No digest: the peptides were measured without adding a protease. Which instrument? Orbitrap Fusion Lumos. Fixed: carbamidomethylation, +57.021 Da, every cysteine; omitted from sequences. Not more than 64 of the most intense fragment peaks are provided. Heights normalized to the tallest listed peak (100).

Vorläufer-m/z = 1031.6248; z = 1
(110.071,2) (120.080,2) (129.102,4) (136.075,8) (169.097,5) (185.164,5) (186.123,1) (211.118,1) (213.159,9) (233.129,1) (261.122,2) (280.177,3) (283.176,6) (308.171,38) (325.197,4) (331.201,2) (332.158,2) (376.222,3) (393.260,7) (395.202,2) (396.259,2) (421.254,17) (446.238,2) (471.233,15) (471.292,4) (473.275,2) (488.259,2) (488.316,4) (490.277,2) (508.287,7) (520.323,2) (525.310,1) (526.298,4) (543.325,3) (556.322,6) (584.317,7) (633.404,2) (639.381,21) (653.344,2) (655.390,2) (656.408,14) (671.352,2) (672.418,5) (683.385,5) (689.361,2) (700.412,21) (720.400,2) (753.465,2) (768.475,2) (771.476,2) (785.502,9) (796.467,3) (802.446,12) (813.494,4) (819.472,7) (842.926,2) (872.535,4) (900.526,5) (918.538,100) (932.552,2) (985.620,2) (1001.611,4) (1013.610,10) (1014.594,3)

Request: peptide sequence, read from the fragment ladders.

A neutral mass of 1030.618 Da follows from the precursor at m/z 1031.6248 with charge 1+.

Take water plus a proton (19.018) as the start and read the y series from the C-terminus:
y? 488.316: +469.298 = an unread stretch
y? 656.408: +168.092 = a gap, perhaps A + P
y? 819.472: +163.064 = Y
y? 932.552: +113.080 = L/I
Delta mass, final y ion to intact peptide (MH+): 99.07 = V

Reading the b ions from the N-terminus, with a proton (1.007) as the start:
b2 213.159: +212.152 = a gap, perhaps L/I + V
b3 376.222: +163.063 = Y
b4 473.275: +97.053 = P
b6 700.412: +227.137 = a gap, perhaps A + R, or L/I + N, or Q + V
b7 813.494: +113.082 = L/I
b8 900.526: +87.032 = S
The last b ion falls 113.09 short of MH+ minus water, which corresponds to L/I

Across the two ladders, b 473.275 to the complement of y 488.316: 71.04 = A
Across the two ladders, b 700.412 to the complement of y 488.316: 156.10 = R

The spectrum matches VIYPARISL, whose calculated mass is 1030.618 Da. Caveat: nothing in these steps tells L from I.

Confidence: 99%
Matched peaks:
mz,ion
488.32,y4
656.41,y6
819.47,y7
932.55,y8
213.16,b2
376.22,b3
473.28,b4
700.41,b6
813.49,b7
900.53,b8
471.29,y4-NH3
639.38,y6-NH3
802.45,y7-NH3
526.30,b5-H2O
683.39,b6-NH3
796.47,b7-NH3
185.16,a2
672.42,a6
785.50,a7
872.54,a8
1013.61,prec-H2O
1014.59,prec-NH3
325.20,int PAR
332.16,int YPA
488.26,int YPAR
525.31,int PARIS
136.08,Imm-Y